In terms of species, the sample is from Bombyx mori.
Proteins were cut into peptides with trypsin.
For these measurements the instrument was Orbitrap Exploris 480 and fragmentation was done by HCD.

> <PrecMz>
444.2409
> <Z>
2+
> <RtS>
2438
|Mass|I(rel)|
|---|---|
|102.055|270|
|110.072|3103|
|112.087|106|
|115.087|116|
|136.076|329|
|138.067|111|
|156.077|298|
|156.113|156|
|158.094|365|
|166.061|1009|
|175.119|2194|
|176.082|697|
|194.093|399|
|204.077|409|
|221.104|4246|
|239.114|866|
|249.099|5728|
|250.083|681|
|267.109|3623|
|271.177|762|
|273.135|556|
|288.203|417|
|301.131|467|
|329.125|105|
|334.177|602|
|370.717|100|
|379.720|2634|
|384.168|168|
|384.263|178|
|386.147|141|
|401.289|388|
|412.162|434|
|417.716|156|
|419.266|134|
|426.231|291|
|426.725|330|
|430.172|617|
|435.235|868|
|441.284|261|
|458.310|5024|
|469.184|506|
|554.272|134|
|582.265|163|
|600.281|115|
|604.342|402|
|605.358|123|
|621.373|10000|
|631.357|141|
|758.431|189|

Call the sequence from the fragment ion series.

The precursor m/z of 444.2409 at charge 2+ translates to a neutral mass of 886.467 Da.

The y series goes from the C-terminus, and its starting value is water plus a proton (19.018):
y1 175.119: +156.101 = R
y2 288.203: +113.084 = L/I
y3 401.289: +113.086 = L/I
y4 458.310: +57.021 = G
y5 621.373: +163.063 = Y
y6 758.431: +137.058 = H
Mass difference, last y ion to MH+: 129.04 = E

b series, read from the N-terminus, beginning at a proton (1.007):
b2 267.109: +266.102 = perhaps E + H (order unknown)
b3 430.172: +163.063 = Y
b5 600.281: +170.109 = perhaps A + V, or G + L/I (order unknown)
Interval from the last b ion to the full peptide (MH+ less H2O): 269.18 = perhaps L/I + R (order unknown)

Match = EHYGLIR, mass (calc.) = 886.466 Da. These steps cannot tell L from I.

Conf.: 0.99
Fragment annotation:
102.055 → a1
110.072 → imm. H
112.087 → imm. R-17
136.076 → imm. Y
158.094 → y1-17
175.119 → y1
239.114 → a2
249.099 → b2-18
267.109 → b2
271.177 → y2-17
273.135 → internal HY-28
288.203 → y2
301.131 → internal HY
334.177 → internal YGL
379.720 → y6(2+)
384.263 → y3-17
401.289 → y3
412.162 → b3-18
430.172 → b3
435.235 → prec-18(2+)
441.284 → y4-17
458.310 → y4
469.184 → b4-18
582.265 → b5-18
600.281 → b5
604.342 → y5-17
621.373 → y5
758.431 → y6